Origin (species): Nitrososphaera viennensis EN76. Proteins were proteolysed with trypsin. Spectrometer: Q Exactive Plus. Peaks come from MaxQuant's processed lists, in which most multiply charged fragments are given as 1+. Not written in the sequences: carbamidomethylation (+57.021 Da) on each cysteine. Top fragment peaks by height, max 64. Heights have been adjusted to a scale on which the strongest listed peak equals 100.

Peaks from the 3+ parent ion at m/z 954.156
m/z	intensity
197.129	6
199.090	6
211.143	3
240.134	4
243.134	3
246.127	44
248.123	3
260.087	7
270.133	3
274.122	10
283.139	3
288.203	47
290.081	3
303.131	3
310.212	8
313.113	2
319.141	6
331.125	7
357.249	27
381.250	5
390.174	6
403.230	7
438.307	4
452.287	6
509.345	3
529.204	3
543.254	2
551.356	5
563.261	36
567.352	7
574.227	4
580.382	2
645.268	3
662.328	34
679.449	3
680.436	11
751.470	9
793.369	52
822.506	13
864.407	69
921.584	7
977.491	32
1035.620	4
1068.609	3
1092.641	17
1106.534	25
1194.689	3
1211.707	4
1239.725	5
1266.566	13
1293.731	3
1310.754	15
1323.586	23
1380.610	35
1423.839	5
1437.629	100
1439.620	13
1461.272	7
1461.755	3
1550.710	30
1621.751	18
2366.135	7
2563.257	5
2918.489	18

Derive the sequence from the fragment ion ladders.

Precursor m/z = 954.156, charge = 3+, neutral mass = 2859.446 Da.

Take water plus a proton (19.018) as the start and read the y series from the C-terminus:
y2 288.203: +269.185 = a gap consistent with L/I + R
y3 403.230: +115.027 = D
y4 563.261: +160.031 = C(+57.02)
y5 662.328: +99.067 = V
y6 793.369: +131.041 = M
y7 864.407: +71.038 = A
y8 977.491: +113.084 = L/I
y9 1106.534: +129.043 = E
y10 1266.566: +160.032 = C(+57.02)
y11 1323.586: +57.020 = G
y12 1380.610: +57.024 = G
y13 1437.629: +57.019 = G
y14 1550.710: +113.081 = L/I
y15 1621.751: +71.041 = A
Going from the last y ion to the whole peptide (MH+): 1238.70 = unidentified residues

b ions read from the N-terminal end; the starting point is a proton (1.007):
b2 243.134: +242.127 = a gap consistent with E + L/I, or K + N
b? 567.352: +324.218 = unidentified residues
b? 680.436: +113.084 = L/I
b? 751.470: +71.034 = A
b? 822.506: +71.036 = A
b? 921.584: +99.078 = V
b? 1035.620: +114.036 = N
b? 1092.641: +57.021 = G
b? 1310.754: +218.113 = a gap consistent with A + F
b? 1423.839: +113.085 = L/I

b 1092.641 plus y 1621.751 differs from the neutral mass plus two protons by 147.07 = F

Putting the steps together: [gap 242.127][gap 324.218]LAAVNGFALGGGCELAMVCD[gap 269.185]. This is not a full sequence. Mass does not tell L from I, so L stands for either.

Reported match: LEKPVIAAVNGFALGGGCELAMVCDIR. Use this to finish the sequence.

LE weighs 242.127, for the gap of 242.127.
KPV weighs 324.216, for the gap of 324.218.
IR weighs 269.185, for the gap of 269.185.
Its calculated mass is 2859.445 Da, and the precursor gives 2859.446.

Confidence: near certain, 99%
Interpreted peaks:
  197.129 int(PV)
  243.134 b2
  288.203 y2
  290.081 int(CE)
  310.212 int(PVI)
  319.141 int(NGF)
  381.250 int(PVIA)
  403.230 y3
  438.307 int(KPVI)
  452.287 b9-H2O^2
  551.356 int(PVIAAV)
  563.261 y4
  567.352 b5
  662.328 y5
  680.436 b6
  751.470 b7
  793.369 y6
  822.506 b8
  864.407 y7
  921.584 b9
  977.491 y8
  1035.620 b10
  1092.641 b11
  1106.534 y9
  1266.566 y10
  1293.731 b13-NH3
  1310.754 b13
  1323.586 y11
  1380.610 y12
  1423.839 b14
  1437.629 y13
  1550.710 y14
  1621.751 y15